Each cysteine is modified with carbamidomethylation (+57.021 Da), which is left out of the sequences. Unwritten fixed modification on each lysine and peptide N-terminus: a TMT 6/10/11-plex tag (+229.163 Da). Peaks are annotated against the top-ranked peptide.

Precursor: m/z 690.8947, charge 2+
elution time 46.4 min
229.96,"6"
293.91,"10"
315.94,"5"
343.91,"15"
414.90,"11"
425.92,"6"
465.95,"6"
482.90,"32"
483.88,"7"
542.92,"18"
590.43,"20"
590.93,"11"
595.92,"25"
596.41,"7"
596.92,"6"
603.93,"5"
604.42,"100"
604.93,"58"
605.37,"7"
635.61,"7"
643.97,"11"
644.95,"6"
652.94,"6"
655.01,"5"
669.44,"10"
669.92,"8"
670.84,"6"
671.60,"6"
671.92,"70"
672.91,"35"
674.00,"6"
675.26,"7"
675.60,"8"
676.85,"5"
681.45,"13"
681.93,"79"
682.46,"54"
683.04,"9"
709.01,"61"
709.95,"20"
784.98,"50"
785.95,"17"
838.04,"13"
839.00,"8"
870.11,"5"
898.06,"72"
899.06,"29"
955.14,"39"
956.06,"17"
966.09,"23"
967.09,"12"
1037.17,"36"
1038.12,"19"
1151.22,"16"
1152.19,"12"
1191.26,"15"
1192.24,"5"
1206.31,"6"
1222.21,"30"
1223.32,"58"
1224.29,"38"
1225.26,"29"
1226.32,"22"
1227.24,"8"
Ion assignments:
- y4, 425.92
- y5 +G, 482.90
- y6 +L, 595.92
- y7 +L, 709.01
- y8 +E, 838.04
- y9 +Q, 966.09
- y10 +A, 1037.17
- b1 +N, 343.91
- b2 +A, 414.90
- b3 +Q, 542.92
- b4 +E, 671.92
- b5 +L, 784.98
- b6 +L, 898.06
- b7 +G, 955.14
- b9^2 +PR, 604.42
- b10^2 +P, 652.94
- y5-NH3, 465.95
- b4-NH3, 655.01
- b9-NH3, 1191.26
- a1, 315.94
- a4, 643.97
- a6, 870.11
- precursor-H2O^2, 681.93
- precursor-NH3^2, 682.46
- y5 13C, 483.88
- b4 13C, 672.91
- y7 13C, 709.95
- b5 13C, 785.95
- y8 13C, 839.00
- b6 13C, 899.06
- b7 13C, 956.06
- y9 13C, 967.09
- y10 13C, 1038.12
- b9-NH3 13C, 1192.24
Plausible peptides:
1. NAQELLGPRPG (0.99)
PTMs: only the fixed ones
Formula: C57[13C]4H102N17[15N]O18
Error: +1.8 ppm
Protein match: Serine protease 56 (PRSS56, P0CW18)
Taxon: Homo sapiens
Specificity: one end was not made by the enzyme

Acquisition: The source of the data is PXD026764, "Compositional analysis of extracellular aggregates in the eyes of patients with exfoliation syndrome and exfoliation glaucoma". The sample was prepared from Homo sapiens. The sample: material: lens capsule; fraction: 23% acetonitrile elution step. The proteins underwent trypsin digestion. Acquisition details: instrument Orbitrap Fusion, fragmentation CID. Low-resolution MS/MS; allow 0.5 m/z on fragment masses.